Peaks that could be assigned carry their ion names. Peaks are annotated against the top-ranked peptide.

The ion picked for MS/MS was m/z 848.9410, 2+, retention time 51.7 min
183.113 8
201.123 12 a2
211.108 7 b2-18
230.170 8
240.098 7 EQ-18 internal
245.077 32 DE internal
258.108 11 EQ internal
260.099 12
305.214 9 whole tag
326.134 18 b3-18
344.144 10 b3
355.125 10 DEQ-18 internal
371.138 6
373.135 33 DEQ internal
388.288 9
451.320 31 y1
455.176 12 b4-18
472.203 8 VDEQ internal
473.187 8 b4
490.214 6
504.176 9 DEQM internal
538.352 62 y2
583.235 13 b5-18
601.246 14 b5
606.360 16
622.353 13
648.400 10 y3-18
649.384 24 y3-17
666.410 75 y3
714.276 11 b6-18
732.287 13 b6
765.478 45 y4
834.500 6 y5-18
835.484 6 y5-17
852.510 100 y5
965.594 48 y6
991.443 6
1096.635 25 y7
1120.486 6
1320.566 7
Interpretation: EVDEQMLSVQSK[+304.2071]
Estimated probability: 99%
Modified residues: a TMTpro tag on K12
Chemical formula: C65[13C]7H122N16[15N]2O26S
Monoisotopic mass: 1695.8674 Da
Precursor error: +0.0 ppm
Explained intensity: 87%
From protein: Tubulin beta chain (Tubb4a, A6KQR9)
Position in protein: 325-336
Taxon: Rattus norvegicus
Measured neutral mass: 1695.867 Da

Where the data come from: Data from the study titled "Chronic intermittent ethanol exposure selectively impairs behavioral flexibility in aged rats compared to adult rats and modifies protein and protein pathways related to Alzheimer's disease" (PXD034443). The sample was obtained from Rattus norvegicus. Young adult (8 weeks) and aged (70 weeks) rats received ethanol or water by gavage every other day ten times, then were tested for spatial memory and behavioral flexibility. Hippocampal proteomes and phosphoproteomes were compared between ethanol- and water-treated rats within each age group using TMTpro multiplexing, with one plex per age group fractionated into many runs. Sample details: material: hippocampus; time: aged (70 weeks old at start); tmt mix: ethanol gavage and water gavage rats; fraction: 10. Proteolysis was carried out with trypsin. Acquisition was done on Q Exactive HF.